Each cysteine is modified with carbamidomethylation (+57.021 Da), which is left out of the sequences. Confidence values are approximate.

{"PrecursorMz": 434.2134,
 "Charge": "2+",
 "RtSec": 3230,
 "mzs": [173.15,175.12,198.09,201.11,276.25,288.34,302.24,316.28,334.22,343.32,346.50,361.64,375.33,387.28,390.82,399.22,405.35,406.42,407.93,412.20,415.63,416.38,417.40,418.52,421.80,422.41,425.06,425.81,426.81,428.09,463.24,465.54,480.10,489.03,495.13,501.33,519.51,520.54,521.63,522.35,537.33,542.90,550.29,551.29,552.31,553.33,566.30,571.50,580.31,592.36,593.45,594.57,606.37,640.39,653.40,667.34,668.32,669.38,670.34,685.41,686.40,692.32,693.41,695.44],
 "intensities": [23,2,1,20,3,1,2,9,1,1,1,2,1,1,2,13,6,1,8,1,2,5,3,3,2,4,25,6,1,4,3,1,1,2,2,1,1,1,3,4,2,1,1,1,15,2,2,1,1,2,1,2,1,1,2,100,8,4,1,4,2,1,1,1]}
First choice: SLDFETR (99%)
PTMs: none
Calculated mass: 866.4134 Da
Share of listed intensity explained: 64%
Measured neutral mass: 866.412 Da
Peak identities:
667.34 y5+
425.06 parent-H2O++
173.15 a2+
201.11 b2+
552.31 y4+
316.28 b3+
668.32 y5+ isotope
405.35 y3+
276.25 y2+
463.24 b4+
175.12 y1+
553.33 y4+ isotope
406.42 y3+ isotope

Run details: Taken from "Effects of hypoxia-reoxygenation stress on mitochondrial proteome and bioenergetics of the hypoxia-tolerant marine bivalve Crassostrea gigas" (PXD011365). Organism(s): Magallana gigas. Experimental condition: material: gill mitochondria; extract: phosphoprotein-enriched mitochondrial proteins. The digestion used trypsin. Fragmentation was done with CID. Low-resolution MS/MS; allow 0.5 m/z on fragment masses.